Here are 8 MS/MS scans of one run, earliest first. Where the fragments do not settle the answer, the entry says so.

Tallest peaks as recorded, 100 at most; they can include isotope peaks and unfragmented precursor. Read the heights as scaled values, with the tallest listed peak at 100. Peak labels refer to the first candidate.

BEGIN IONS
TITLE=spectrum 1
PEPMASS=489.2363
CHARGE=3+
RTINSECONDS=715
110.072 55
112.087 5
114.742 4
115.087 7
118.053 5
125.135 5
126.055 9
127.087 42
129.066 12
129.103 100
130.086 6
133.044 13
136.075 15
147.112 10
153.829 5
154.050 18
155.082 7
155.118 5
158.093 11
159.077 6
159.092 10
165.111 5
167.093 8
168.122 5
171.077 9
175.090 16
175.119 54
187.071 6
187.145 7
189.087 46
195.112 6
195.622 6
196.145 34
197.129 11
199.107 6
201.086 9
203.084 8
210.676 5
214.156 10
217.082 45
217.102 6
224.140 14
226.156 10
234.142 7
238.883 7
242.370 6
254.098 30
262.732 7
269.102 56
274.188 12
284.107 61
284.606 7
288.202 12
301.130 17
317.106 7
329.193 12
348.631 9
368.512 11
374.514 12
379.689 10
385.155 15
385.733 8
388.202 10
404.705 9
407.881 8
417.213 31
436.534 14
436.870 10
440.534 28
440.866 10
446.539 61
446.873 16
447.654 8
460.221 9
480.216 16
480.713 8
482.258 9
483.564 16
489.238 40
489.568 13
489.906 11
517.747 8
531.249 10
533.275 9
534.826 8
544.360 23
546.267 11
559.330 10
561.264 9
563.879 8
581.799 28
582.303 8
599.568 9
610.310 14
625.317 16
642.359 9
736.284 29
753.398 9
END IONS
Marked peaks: 147.112 (y1 +K), 544.360 (y4 +QLR), 385.733 (y6 2+ +PE), 533.275 (y8 2+ +KE(ca)), 581.799 (y9 2+ +P), 388.202 (y9 3+), 625.317 (y10 2+ +S), 417.213 (y10 3+), 217.082 (b2 +SE), 348.631 (b6 2+), 129.103 (y1-H2O), 130.086 (y1-NH3), 460.221 (y7-H2O 2+), 189.087 (a2), 483.564 (precursor-NH3 3+), 489.238 (precursor 3+), 112.087 (imm(R-NH3)), 489.568 (precursor 3+ 13C), 489.906 (precursor 3+ 13C2), 582.303 (y9 2+ 13C)
Interpretation: SESPKEPEQLRK plus a calcium ion in place of two protons (+37.947 Da), site not determined - 70%

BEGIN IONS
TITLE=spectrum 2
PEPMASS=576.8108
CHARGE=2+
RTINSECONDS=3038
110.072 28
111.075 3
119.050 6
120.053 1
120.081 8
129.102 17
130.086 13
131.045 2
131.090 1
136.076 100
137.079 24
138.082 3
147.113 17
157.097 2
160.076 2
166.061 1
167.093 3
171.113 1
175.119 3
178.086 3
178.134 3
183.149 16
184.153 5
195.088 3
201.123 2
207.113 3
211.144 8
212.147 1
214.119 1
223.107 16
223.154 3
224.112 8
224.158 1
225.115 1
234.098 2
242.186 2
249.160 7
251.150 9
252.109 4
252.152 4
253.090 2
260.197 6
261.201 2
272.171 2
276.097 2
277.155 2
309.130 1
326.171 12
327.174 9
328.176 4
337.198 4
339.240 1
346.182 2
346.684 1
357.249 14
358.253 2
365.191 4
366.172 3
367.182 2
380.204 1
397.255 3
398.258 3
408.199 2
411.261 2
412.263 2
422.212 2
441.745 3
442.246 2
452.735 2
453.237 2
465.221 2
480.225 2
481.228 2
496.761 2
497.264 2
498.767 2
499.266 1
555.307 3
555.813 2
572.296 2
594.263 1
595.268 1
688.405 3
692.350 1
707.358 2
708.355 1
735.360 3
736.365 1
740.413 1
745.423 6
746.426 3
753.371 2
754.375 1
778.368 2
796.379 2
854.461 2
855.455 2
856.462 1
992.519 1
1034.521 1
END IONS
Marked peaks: 147.113 (y1 +K), 260.197 (y2 +L), 357.249 (y3 +P), 688.405 (y6 +PSF), 745.423 (y7 +G), 441.745 (y8 2+ +H), 498.767 (y10 2+ +GG), 157.097 (b1 +(carb)-L), 214.119 (b2 +G), 408.199 (b4 +GH), 465.221 (b5 +G), 796.379 (b8 +PSF), 130.086 (y1-NH3), 242.186 (y2-H2O), 339.240 (y3-H2O), 778.368 (b8-H2O), 129.102 (a1), 380.204 (a4), 252.109 (int GGH), 309.130 (int GGHG), 110.072 (imm(H)), 120.081 (imm(F)), 111.075 (imm(H) 13C), 131.090 (y1-NH3 13C), 261.201 (y2 13C), 358.253 (y3 13C), 442.246 (y8 2+ 13C), 499.266 (y10 2+ 13C), 746.426 (y7 13C)
Interpretation: (carb)-LGGHGPSFPLK - 90%
Matched intensity: 31%
Source protein: X-ray repair cross-complementing protein 5 (XRCC5, P13010)
Protein's organism: Homo sapiens

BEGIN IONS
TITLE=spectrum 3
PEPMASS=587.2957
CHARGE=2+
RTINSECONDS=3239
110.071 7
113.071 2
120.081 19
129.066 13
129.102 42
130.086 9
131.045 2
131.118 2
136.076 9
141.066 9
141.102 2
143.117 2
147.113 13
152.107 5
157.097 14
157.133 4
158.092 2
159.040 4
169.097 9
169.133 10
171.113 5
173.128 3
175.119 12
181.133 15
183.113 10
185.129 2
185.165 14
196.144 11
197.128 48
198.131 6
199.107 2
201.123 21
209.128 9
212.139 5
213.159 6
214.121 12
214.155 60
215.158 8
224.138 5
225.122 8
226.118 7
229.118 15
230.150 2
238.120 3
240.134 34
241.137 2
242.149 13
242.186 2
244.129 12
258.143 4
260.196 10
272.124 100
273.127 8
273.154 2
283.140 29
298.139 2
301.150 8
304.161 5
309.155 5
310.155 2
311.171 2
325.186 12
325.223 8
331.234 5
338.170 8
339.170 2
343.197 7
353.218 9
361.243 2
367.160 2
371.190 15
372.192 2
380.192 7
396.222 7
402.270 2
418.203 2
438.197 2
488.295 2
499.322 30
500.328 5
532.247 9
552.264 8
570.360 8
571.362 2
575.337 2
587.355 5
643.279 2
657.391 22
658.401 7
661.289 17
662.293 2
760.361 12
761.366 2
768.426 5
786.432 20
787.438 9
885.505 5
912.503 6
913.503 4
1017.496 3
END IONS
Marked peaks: 175.119 (y1 +R), 304.161 (y2 +E), 418.203 (y3 +N), 532.247 (y4 +N), 661.289 (y5 +E), 760.361 (y6 +V), 1017.496 (y9 +GSL), 157.097 (b1 +(carb)-L), 214.121 (b2 +G), 301.150 (b3 +S), 158.092 (y1-NH3), 643.279 (y5-H2O), 283.140 (b3-H2O), 396.222 (b4-H2O), 129.102 (a1), 273.154 (a3), 662.293 (y5 13C), 761.366 (y6 13C)
Interpretation: (carb)-LGSLVENNER - 90%
Matched intensity: 18%

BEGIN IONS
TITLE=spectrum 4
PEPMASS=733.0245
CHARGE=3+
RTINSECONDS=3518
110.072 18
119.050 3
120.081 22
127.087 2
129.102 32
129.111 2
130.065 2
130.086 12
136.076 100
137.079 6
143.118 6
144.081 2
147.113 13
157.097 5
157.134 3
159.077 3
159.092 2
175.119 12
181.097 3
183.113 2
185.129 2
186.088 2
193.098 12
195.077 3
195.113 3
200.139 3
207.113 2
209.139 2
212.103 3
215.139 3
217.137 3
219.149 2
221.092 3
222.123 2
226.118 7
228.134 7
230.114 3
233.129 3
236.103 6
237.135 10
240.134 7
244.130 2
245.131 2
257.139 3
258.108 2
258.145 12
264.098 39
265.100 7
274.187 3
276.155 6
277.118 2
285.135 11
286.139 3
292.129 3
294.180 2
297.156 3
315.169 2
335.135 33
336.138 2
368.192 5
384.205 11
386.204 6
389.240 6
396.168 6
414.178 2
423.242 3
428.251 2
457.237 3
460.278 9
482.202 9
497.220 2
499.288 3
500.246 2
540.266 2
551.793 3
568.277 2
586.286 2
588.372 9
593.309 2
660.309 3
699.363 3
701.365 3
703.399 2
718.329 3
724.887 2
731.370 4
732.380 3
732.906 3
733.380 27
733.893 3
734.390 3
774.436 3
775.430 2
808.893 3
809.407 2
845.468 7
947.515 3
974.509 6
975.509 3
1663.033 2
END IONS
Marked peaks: 147.113 (y1 +K), 276.155 (y2 +E), 389.240 (y3 +I), 460.278 (y4 +A), 588.372 (y5 +K), 703.399 (y6 +D), 774.436 (y7 +A), 845.468 (y8 +A), 423.242 (y8 2+), 974.509 (y9 +E), 551.793 (y10 2+ +Q), 808.893 (y14 2+), 264.098 (b2 +(carb)-GY), 335.135 (b3 +A), 482.202 (b4 +F), 718.329 (b6 +VH), 129.102 (y1-H2O), 130.086 (y1-NH3), 258.145 (y2-H2O), 593.309 (y11-H2O 2+), 731.370 (y13-H2O 2+), 236.103 (a2), 157.134 (int AI-CO), 185.129 (int AI), 200.139 (int KA), 209.139 (int VH-CO), 212.103 (int TQ-H2O), 230.114 (int TQ), 237.135 (int VH), 244.130 (int DK), 257.139 (int HF-CO), 258.108 (int QE), 277.118 (int FE), 285.135 (int HF), 315.169 (int ADK), 384.205 (int FVH), 386.204 (int AADK), 396.168 (int HFE-H2O), 414.178 (int HFE), 428.251 (int DKAI), 110.072 (imm(H)), 120.081 (imm(F)), 136.076 (imm(Y)), 137.079 (imm(Y) 13C), 265.100 (b2 13C), 286.139 (int HF 13C), 336.138 (b3 13C), 975.509 (y9 13C)
Interpretation: (carb)-GYAFVHFETQEAADKAIEK - 90%
Matched intensity: 70%
Source protein: Polyadenylate-binding protein 4 (PABPC4, Q13310)
Protein's organism: Homo sapiens

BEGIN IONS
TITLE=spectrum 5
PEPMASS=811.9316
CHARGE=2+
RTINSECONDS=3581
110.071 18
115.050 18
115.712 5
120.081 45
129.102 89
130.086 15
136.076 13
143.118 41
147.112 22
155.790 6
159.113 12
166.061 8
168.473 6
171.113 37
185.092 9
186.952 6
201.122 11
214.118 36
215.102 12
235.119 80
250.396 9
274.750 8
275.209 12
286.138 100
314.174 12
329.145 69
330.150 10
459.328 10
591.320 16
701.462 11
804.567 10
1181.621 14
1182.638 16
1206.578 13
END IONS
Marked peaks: 147.112 (y1 +K), 275.209 (y2 +K), 459.328 (y4 +AL), 591.320 (y10 2+), 115.050 (b1 +(carb)-A), 214.118 (b2 +V), 329.145 (b3 +D), 129.102 (y1-H2O), 130.086 (y1-NH3), 110.071 (imm(H)), 330.150 (b3 13C)
Interpretation: (carb)-AVDIPHMDIEALKK - 65%

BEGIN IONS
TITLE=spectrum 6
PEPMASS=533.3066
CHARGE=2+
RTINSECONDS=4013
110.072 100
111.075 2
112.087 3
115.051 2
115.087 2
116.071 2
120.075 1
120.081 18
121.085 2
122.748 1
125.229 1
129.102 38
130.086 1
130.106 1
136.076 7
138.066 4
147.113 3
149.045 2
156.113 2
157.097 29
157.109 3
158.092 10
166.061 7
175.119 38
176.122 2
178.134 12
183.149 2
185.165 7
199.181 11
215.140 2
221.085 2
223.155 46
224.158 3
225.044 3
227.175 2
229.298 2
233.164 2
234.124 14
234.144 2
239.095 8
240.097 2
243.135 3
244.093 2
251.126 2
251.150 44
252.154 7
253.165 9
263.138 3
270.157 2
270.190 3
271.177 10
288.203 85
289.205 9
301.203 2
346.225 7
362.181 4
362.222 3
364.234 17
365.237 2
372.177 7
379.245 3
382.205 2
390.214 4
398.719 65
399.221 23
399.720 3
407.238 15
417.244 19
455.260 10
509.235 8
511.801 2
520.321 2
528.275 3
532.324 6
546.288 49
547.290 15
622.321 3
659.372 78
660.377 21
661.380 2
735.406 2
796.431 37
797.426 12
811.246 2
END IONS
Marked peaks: 175.119 (y1 +R), 288.203 (y2 +L), 417.244 (y3 +E), 546.288 (y4 +E), 659.372 (y5 +I), 796.431 (y6 +H), 398.719 (y6 2+), 455.260 (y7 2+ +L), 157.097 (b1 +(carb)-L), 407.238 (b3 +LH), 520.321 (b4 +I), 157.109 (y1-H2O), 158.092 (y1-NH3), 270.190 (y2-H2O), 271.177 (y2-NH3), 528.275 (y4-H2O), 129.102 (a1), 379.245 (a3), 215.140 (int IE-CO), 223.155 (int LH-CO), 243.135 (int IE), 251.150 (int LH), 364.234 (int LHI), 372.177 (int IEE), 509.235 (int HIEE), 110.072 (imm(H)), 112.087 (imm(R-NH3)), 111.075 (imm(H) 13C), 130.106 (a1 13C), 176.122 (y1 13C), 224.158 (int LH-CO 13C), 252.154 (int LH 13C), 289.205 (y2 13C), 365.237 (int LHI 13C), 399.221 (y6 2+ 13C), 399.720 (y6 2+ 13C2), 547.290 (y4 13C), 660.377 (y5 13C), 661.380 (y5 13C2)
Interpretation: (carb)-LLHIEELR - 90%
Matched intensity: 81%
Source protein: RNA transcription, translation and transport factor protein (RTRAF, Q9Y224)
Protein's organism: Homo sapiens

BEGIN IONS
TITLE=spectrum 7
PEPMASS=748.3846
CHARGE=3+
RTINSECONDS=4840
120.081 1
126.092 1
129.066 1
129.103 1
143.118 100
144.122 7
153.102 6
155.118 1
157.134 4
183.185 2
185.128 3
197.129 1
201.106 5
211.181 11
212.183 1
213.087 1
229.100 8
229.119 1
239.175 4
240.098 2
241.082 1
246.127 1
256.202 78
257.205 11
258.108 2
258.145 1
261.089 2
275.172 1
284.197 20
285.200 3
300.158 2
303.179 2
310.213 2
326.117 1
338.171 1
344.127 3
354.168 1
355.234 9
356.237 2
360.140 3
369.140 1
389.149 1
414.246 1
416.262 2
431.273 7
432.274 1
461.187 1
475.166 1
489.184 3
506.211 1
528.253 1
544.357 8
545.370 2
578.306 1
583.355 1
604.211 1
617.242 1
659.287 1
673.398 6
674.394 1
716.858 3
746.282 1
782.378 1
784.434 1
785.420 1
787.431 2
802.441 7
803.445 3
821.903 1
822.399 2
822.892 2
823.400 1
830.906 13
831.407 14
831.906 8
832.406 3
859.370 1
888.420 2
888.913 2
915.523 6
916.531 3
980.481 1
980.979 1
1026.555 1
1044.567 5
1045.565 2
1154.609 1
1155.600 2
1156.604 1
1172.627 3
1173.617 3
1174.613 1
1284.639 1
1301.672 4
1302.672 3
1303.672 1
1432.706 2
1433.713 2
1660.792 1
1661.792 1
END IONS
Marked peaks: 275.172 (y2 +QK), 431.273 (y3 +R), 544.357 (y4 +I), 673.398 (y5 +E), 802.441 (y6 +E), 915.523 (y7 +I), 1044.567 (y8 +E), 1172.627 (y9 +Q), 1301.672 (y10 +E), 1432.706 (y11 +M), 716.858 (y11 2+), 782.378 (y12 2+ +M), 1660.792 (y13 +P), 830.906 (y13 2+), 888.420 (y14 2+ +D), 980.481 (y16 2+ +AL), 284.197 (b2 +(cam)-LL), 355.234 (b3 +A), 129.103 (y1-H2O), 258.145 (y2-NH3), 414.246 (y3-NH3), 784.434 (y6-H2O), 785.420 (y6-NH3), 1026.555 (y8-H2O), 1154.609 (y9-H2O), 1155.600 (y9-NH3), 578.306 (y9-NH3 2+), 1284.639 (y10-NH3), 821.903 (y13-H2O 2+), 822.399 (y13-NH3 2+), 143.118 (a1), 256.202 (a2), 157.134 (int LA-CO), 185.128 (int LA), 201.106 (int PM-CO), 213.087 (int DP), 229.100 (int PM), 229.119 (int LD), 240.098 (int EQ-H2O), 258.108 (int EQ), 261.089 (int ME), 300.158 (int ALD), 344.127 (int DPM), 360.140 (int PMM), 389.149 (int MEQ), 475.166 (int DPMM), 489.184 (int PMME), 617.242 (int PMMEQ), 746.282 (int PMMEQE), 144.122 (a1 13C), 257.205 (a2 13C), 285.200 (b2 13C), 356.237 (b3 13C), 432.274 (y3 13C), 803.445 (y6 13C), 831.407 (y13 2+ 13C), 831.906 (y13 2+ 13C2), 832.406 (y13 2+ 13C3), 916.531 (y7 13C), 980.979 (y16 2+ 13C), 1045.565 (y8 13C), 1156.604 (y9-NH3 13C), 1302.672 (y10 13C), 1303.672 (y10 13C2), 1433.713 (y11 13C), 1661.792 (y13 13C)
Interpretation: (cam)-LLALDPMMEQEIEEIRQK - 70%

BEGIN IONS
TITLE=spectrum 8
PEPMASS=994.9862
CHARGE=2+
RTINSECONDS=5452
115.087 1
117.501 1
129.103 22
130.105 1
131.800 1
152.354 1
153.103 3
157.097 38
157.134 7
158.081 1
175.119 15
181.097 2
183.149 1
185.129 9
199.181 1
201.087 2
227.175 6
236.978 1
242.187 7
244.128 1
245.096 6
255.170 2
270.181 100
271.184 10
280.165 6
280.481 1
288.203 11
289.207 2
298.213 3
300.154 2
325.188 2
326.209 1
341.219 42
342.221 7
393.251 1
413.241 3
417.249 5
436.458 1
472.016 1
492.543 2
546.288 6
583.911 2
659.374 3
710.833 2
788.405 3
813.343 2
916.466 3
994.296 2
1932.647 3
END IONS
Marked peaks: 175.119 (y1 +R), 288.203 (y2 +I), 417.249 (y3 +E), 546.288 (y4 +E), 659.374 (y5 +I), 916.466 (y7 +QE), 710.833 (y11 2+), 157.097 (b1 +(carb)-L), 270.181 (b2 +L), 341.219 (b3 +A), 129.103 (a1), 242.187 (a2), 157.134 (int LA-CO), 185.129 (int LA), 245.096 (int PM(ox)), 298.213 (int LAL), 300.154 (int ALD), 413.241 (int LALD), 130.105 (a1 13C), 271.184 (b2 13C), 289.207 (y2 13C), 342.221 (b3 13C)
Interpretation: (carb)-LLALDPM(ox)MEQEIEEIR - 55%; or (carb)-LLALDPMM(ox)EQEIEEIR - 35%
Source protein: Serine/threonine-protein kinase 4 (STK4, Q13043)
Protein's organism: Homo sapiens

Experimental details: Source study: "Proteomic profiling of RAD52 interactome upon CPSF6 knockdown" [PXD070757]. Derived from Homo sapiens. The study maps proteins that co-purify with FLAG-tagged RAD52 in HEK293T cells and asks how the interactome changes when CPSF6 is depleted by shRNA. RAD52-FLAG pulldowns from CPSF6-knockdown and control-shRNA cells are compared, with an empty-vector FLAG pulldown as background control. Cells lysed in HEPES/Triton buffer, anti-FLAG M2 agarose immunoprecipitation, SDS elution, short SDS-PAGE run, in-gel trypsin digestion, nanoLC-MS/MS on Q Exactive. Conditions of this sample: strain: HEK293T; material: cells; treatment: RAD52-FLAG bait; extract: anti-FLAG immunoprecipitation. The enzyme used for digestion was trypsin. Spectra were acquired by HCD fragmentation; the instrument was Q Exactive.